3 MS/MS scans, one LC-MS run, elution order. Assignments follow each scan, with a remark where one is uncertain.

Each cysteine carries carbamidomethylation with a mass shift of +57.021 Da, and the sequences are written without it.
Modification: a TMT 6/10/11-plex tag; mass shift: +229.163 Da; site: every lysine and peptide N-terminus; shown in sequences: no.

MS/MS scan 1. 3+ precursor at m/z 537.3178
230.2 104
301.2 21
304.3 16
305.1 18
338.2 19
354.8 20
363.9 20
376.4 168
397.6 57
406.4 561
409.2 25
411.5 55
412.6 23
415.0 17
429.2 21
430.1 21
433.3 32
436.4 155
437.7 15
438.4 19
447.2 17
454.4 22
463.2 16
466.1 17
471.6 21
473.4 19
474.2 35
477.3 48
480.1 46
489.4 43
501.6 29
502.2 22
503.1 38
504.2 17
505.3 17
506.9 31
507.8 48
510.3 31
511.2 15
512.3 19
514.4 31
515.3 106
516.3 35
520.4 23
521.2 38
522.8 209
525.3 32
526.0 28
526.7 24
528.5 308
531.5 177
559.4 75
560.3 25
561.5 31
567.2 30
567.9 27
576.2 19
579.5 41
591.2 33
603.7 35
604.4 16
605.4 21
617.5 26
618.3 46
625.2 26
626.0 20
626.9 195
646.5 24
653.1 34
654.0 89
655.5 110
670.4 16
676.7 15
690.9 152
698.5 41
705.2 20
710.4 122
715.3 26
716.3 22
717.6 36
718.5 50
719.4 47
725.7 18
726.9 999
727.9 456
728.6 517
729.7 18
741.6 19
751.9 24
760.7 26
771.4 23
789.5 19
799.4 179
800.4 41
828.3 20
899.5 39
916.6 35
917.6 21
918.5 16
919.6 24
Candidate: none found

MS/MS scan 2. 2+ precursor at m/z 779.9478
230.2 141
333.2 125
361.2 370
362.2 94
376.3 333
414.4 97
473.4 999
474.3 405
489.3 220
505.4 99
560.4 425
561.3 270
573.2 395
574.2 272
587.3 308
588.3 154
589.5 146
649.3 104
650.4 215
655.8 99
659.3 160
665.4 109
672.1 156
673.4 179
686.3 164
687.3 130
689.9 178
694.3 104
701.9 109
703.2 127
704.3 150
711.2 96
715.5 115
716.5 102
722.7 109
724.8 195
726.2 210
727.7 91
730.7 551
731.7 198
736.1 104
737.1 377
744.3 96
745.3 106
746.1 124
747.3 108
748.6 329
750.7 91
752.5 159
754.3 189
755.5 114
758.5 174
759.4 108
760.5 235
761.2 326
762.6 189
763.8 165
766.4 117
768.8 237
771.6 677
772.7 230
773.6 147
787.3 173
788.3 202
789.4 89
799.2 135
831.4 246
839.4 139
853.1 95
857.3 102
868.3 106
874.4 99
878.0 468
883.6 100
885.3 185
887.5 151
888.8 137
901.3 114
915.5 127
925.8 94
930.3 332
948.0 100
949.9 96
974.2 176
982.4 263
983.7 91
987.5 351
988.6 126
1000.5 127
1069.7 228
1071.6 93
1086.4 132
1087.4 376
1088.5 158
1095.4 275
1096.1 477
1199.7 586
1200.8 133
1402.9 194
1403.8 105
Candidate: MPDVDISVPK
Match probability: 0.90
Error: -2.0 ppm
Order not shown by the fragments: P2-D3, D5-I6
Annotated peaks: a1 at 333.2 | b1 at 361.2 | b1 isotope at 362.2 | y1 at 376.3 | y2 at 473.4 | y2 isotope at 474.3 | b3 at 573.2 | y4 at 659.3 | y6 at 887.5 | b7 at 987.5 | b7 isotope at 988.6

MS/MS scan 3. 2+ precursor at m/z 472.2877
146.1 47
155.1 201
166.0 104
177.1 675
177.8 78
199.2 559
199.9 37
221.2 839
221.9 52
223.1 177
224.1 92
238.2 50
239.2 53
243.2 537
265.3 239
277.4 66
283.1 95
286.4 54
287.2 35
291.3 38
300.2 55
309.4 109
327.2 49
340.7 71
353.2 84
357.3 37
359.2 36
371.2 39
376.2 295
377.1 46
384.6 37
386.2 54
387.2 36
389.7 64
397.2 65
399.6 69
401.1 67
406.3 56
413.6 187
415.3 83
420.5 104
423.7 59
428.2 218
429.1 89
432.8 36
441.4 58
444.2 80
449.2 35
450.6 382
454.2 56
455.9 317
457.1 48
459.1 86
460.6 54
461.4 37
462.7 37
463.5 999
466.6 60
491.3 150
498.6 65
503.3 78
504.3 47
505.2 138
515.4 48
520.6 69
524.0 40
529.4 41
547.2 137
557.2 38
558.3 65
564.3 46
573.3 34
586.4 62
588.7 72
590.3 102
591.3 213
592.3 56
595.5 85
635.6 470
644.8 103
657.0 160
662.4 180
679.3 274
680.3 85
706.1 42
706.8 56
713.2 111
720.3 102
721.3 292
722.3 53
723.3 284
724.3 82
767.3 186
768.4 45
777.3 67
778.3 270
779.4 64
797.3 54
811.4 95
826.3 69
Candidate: none found

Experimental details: The sample comes from Homo sapiens. Sample conditions: material: cells (streptavidin-enriched proximity-labeled proteins); genotype: doxycycline-inducible AT1R-APEX overexpression; extract: biotin-streptavidin enrichment; method: TMT multiplexed labeling, Orbitrap. The protease used was trypsin. Dissociation method: CID. Fragments were measured at unit resolution, so match them within 0.5 m/z.